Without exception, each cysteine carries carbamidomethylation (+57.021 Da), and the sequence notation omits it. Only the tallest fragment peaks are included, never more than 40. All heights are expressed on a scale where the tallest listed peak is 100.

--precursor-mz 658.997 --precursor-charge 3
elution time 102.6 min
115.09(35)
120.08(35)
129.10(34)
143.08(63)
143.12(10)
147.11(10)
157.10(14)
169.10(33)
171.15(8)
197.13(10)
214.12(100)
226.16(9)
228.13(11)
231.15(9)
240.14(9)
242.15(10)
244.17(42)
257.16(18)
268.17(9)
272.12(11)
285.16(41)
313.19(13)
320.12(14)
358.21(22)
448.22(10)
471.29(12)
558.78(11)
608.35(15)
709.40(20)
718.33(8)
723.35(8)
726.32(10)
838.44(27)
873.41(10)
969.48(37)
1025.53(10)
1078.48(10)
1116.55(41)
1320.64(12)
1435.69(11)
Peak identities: {"147.11": "y1", "244.17": "y2", "358.21": "y3", "471.29": "y4", "608.35": "y5", "709.40": "y6", "838.44": "y7", "969.48": "y8", "1116.55": "y9", "558.78": "y9²⁺", "1320.64": "y11", "718.33": "y12²⁺", "143.08": "b2", "214.12": "b3", "285.16": "b4", "129.10": "y1-H2O", "226.16": "y2-H2O", "115.09": "a2", "257.16": "a4", "157.10": "internal VG", "228.13": "internal LN", "242.15": "internal AAV", "272.12": "internal GVD", "313.19": "internal AAAV", "320.12": "internal DGF", "120.08": "immonium F"}
First choice: AAAAVGVDGFFMETHLNPK [very high]
Modified residues: none; Formula: C89H135N23O26S; Theoretical neutral mass: 1973.9669 Da; Intensity explained: 81%; Backbone bonds with an ion: 14 of 18; Source protein: 2-dehydro-3-deoxyphosphooctonate aldolase (kdsA, A0AAI8QG81); Position in protein: 220-238

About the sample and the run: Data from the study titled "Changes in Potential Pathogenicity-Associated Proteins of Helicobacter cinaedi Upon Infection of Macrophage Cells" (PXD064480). Sample: Helicobacter cinaedi CCUG 18818 = ATCC BAA-847. Experimental condition: strain: ATCC BAA-847. For digestion, trypsin was used. These spectra were measured on Q Exactive HF.